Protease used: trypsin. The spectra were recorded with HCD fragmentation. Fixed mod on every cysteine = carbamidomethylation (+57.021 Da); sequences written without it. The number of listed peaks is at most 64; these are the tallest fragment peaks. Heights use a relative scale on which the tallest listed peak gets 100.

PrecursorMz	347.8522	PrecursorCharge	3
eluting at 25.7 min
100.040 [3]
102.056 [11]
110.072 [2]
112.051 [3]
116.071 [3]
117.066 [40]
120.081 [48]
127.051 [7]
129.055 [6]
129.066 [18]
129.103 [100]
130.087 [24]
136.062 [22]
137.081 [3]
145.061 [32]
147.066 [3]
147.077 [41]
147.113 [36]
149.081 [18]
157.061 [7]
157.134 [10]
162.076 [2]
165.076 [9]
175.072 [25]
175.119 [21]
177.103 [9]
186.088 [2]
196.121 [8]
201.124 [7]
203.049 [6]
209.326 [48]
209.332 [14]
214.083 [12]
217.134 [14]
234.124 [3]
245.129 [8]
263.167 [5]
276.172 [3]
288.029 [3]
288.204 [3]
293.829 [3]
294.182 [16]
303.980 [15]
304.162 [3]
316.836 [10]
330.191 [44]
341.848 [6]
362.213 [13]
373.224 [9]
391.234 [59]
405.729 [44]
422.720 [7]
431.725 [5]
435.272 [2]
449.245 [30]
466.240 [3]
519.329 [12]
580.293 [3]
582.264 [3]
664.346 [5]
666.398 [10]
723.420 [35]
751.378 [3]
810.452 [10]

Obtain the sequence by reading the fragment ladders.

The precursor's neutral mass is 1040.535 Da, given m/z 347.8522 and charge 3+.

The y-ion series, read from the C-terminus, with a start of 19.018 (water plus a proton):
y1 147.113: +128.095 = K
y2 294.182: +147.069 = F
y3 391.234: +97.052 = P
y4 519.329: +128.095 = K
y5 666.398: +147.069 = F
y6 723.420: +57.022 = G
y7 810.452: +87.032 = S
Intact peptide (MH+) less the final y ion: 231.09 = an unresolved gap

Reading, N- to C-terminus: (231.09 Da)SGFKPFK (unresolved stretches are given as masses).

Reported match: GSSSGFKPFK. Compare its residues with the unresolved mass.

231.09 Da is GSS, whose residues add up to 231.086.
The peptide's calculated mass is 1040.529 Da.

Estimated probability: 0.99
Identified fragments: y(1)-H2O (129.103), y(3) (391.234), Imm-F (120.081), y(7)++ (405.729), int. SS-CO (147.077), a(2) (117.066), y(1) (147.113), y(6) (723.420), b(2) (145.061), y(8)++ (449.245), int. SS (175.072), y(1)-NH3 (130.087), y(2) (294.182), int. PF-CO (217.134), y(6)++ (362.213), y(4) (519.329), b(3)-H2O (214.083), y(7) (810.452), y(5) (666.398), y(3)-H2O (373.224), y(3)++ (196.121), int. PF (245.129), int. SS-H2O (157.061), b(2)-H2O (127.051), prec-H2O+++ (341.848), y(2)-H2O (276.172)